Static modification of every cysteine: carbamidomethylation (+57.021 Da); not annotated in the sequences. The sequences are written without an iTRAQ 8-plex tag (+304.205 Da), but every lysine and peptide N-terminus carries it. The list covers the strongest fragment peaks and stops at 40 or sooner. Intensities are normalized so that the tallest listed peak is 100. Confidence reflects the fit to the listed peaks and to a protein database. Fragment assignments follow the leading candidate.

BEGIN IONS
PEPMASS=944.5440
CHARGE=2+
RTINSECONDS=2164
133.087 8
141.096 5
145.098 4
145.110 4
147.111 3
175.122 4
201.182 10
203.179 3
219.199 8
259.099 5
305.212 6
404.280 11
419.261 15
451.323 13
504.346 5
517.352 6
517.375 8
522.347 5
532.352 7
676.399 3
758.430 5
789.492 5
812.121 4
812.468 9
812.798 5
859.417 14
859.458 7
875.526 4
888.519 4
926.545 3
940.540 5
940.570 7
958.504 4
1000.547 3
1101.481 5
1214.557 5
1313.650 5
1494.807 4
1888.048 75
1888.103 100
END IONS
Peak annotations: y1 +K = 451.323, y5 = 1000.547, b1 +N = 419.261, b2 +L = 532.352, b4 +SG = 676.399, b5 +L = 789.492, a2 = 504.346, parent = 1888.103
Top candidate: NLSGLVEWYAK (90%)
PTMs: only the fixed ones
Calculated mass: 1887.0716 Da
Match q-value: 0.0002
Species: Arachis hypogaea
Order not shown by the fragments: S3-G4, E7-A10

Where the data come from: Sample species: Arachis hypogaea. Recorded for this sample: run type: fraction series; material: shell; extract: high-pH reversed-phase peptide fraction; itraq channels: mixed treatment conditions. Peptides were produced with trypsin as the protease. Measured on TripleTOF 5600.